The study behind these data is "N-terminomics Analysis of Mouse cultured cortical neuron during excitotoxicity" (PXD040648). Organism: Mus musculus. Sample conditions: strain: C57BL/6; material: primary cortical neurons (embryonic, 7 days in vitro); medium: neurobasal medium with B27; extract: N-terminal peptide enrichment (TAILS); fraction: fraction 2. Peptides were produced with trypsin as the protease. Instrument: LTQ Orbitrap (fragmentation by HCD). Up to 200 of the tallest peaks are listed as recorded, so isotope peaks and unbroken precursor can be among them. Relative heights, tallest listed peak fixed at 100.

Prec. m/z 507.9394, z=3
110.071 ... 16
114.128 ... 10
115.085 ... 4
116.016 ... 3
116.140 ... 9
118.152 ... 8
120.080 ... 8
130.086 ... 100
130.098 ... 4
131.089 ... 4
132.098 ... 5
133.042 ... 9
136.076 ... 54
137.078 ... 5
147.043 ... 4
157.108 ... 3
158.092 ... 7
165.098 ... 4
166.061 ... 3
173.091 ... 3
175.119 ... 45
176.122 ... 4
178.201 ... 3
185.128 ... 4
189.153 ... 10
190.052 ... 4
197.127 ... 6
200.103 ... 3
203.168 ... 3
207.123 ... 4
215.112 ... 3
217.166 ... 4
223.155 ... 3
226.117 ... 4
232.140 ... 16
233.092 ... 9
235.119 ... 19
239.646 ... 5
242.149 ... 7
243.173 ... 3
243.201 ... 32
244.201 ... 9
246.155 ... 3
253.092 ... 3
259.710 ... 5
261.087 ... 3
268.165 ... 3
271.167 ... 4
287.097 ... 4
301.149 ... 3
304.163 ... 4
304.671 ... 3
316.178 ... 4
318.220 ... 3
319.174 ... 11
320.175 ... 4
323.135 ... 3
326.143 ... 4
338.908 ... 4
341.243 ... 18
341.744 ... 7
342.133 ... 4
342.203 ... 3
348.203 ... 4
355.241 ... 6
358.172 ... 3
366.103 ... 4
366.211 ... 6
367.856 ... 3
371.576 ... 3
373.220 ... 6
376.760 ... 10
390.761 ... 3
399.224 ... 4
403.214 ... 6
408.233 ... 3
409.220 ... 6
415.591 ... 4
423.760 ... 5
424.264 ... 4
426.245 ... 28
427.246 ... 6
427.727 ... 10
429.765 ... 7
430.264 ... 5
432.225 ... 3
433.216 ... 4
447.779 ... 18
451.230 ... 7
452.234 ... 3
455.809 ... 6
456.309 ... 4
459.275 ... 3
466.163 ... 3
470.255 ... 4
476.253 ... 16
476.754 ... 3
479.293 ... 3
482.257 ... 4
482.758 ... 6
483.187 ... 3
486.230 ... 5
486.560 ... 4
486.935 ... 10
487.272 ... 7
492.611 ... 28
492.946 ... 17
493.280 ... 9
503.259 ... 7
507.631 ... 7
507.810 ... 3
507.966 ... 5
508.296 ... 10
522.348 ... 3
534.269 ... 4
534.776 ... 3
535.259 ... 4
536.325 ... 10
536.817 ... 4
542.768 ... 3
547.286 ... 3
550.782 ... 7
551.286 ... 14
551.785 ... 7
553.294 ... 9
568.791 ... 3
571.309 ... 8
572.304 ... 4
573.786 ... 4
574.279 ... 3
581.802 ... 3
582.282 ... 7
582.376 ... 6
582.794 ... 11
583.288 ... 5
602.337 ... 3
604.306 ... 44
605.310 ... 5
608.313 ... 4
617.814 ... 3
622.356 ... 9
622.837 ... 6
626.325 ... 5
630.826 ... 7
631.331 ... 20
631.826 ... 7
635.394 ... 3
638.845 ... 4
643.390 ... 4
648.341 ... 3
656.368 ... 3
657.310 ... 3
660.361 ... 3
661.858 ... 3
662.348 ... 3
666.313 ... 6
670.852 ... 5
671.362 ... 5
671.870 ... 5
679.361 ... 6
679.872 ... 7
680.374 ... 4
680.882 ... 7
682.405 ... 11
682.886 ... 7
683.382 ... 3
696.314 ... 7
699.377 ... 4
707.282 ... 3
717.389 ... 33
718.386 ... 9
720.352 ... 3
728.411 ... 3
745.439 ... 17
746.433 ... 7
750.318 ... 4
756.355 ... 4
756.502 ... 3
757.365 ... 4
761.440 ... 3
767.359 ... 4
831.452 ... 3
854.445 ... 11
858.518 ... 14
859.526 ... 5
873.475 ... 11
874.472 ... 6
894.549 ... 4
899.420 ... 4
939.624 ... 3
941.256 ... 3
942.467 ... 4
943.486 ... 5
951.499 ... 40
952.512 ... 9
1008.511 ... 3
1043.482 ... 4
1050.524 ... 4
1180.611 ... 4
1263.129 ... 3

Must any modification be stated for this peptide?
Yes, it carries dimethylation on the N-terminus.

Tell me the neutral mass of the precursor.
1520.796 Da, from (m/z − 1.00728) × 3.

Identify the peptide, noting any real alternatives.
- [Dimethyl]-EIAGATPHITAAEGR [90%]

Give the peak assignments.
175.12 is y1, 232.14 is y2, 432.23 is y4, 503.26 is y5, 604.31 is y6, 717.39 is y7, 854.45 is y8, 427.73 is y8^2+, 951.50 is y9, 476.25 is y9^2+, 1180.61 is y12, 626.33 is y13^2+, 271.17 is b2, 342.20 is b3, 399.22 is b4, 470.26 is b5, 571.31 is b6, 403.21 is b8^2+, 157.11 is y1-H2O, 158.09 is y1-NH3, 215.11 is y2-NH3, 486.23 is y5-NH3, 699.38 is y7-H2O, 581.80 is y12-H2O^2+, 617.81 is y13-NH3^2+, 553.29 is b6-H2O, 572.30 is b12-H2O^2+, 130.09 is a1, 243.17 is a2, 200.10 is internal-AGA, 242.15 is internal-IAG, 301.15 is internal-AGAT, 348.20 is internal-PHI, 110.07 is immonium H, 131.09 is a1 13C, 176.12 is y1 13C, 476.75 is y9^2+ 13C, 605.31 is y6 13C, 718.39 is y7 13C

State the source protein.
MICOS complex subunit Mic60 (Immt, Q8CAQ8), residues 315 to 329.

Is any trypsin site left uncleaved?
Count: 0.